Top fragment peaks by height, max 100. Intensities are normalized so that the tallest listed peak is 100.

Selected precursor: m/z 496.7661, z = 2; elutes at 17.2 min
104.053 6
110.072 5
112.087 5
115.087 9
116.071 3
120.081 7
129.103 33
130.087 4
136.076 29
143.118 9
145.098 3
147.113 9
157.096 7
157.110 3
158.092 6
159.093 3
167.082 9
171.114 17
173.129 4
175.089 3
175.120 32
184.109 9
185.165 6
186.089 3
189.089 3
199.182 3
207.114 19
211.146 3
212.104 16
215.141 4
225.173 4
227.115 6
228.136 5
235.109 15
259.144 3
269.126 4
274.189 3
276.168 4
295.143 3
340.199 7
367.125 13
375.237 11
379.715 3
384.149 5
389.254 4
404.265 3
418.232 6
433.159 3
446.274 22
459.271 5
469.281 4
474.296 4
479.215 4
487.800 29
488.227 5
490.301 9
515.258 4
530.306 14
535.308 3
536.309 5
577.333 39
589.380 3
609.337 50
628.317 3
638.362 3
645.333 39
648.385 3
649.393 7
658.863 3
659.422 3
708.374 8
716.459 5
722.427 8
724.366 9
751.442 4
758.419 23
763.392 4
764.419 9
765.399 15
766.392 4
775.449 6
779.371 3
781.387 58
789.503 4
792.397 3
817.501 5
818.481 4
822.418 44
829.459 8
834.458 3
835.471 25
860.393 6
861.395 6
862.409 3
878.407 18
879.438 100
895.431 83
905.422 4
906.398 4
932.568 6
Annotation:
175.12 y1
276.17 y2
389.25 y3
490.30 y4
577.33 y5
708.37 y6
765.40 y7
822.42 y8
879.44 y9
171.11 b2
228.14 b3
157.11 y1-H2O
158.09 y1-NH3
259.14 y2-NH3
862.41 y9-NH3
143.12 a2
104.05 imm. M
112.09 imm. R-NH3
Matches:
1. LGGGMSTLTR: very strong, 99%
Modifications: none
Matched intensity: 28%
Bonds covered: 9 of 9
Protein match: DUF342 domain-containing protein (DVU_0641, Q72ED7)
Neutral mass: 991.518 Da
Residues whose order the peaks leave open: none

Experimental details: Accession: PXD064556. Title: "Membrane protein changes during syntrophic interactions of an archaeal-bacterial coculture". Species in the dataset: Nitratidesulfovibrio vulgaris str. Hildenborough and Methanococcus maripaludis S2. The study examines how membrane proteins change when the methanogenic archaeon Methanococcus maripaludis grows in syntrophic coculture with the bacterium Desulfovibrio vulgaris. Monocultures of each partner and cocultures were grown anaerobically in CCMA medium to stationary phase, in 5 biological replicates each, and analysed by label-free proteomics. Cleavage enzyme: trypsin. Fragment spectra were generated by HCD and measured on Orbitrap Exploris 480.